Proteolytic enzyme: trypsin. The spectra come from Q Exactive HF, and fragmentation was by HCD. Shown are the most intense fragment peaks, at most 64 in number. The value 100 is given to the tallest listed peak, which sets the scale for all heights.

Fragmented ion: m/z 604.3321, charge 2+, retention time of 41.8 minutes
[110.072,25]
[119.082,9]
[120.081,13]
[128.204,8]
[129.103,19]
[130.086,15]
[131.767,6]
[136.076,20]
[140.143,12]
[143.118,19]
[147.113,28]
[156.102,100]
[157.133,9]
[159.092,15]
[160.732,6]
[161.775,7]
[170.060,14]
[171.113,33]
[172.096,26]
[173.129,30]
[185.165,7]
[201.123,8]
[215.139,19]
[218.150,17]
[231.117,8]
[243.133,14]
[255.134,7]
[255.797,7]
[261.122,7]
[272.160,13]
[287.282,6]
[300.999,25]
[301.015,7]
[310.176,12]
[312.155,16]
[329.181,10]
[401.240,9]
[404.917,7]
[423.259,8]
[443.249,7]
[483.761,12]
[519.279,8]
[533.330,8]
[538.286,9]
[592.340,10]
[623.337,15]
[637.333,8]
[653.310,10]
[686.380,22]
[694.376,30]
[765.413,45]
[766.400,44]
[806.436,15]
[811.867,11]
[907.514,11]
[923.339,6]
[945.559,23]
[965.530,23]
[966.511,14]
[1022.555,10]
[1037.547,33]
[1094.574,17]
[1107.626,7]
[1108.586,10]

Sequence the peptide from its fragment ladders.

The 2+ precursor at m/z 604.3321 corresponds to a neutral mass of 1206.650 Da.

Reading from the C-terminal end, the y series starts at water plus a proton (19.018):
y1 147.113: +128.095 = K
y2 310.176: +163.063 = Y
y3 423.259: +113.083 = L/I
y4 538.286: +115.027 = D
y5 653.310: +115.024 = D
y6 766.400: +113.090 = L/I
y ion 966.511: +200.111 = a gap that may be L/I + S, or T + V (this step gives no order)
y ion 1037.547: +71.036 = A
y ion 1108.586: +71.039 = A
Gap between the last y ion and the whole peptide (MH+): 99.07 = V

That gives VAA[gap 200.111]LDDLYK; these steps do not settle the rest. Each L may be isoleucine.

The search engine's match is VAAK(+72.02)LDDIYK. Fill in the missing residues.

K(+72.02) accounts for the 200.111 gap (calc. 200.116).
The whole peptide comes to 1206.650 Da, against 1206.650 measured.

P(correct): 90%
Peak assignments: 147.113: y1, 310.176: y2, 423.259: y3, 538.286: y4, 653.310: y5, 766.400: y6, 966.511: y7, 483.761: y7++, 1037.547: y8, 519.279: y8++, 1108.586: y9, 171.113: b2, 129.103: y1-H2O, 130.086: y1-NH3, 143.118: a2, 136.076: imm Y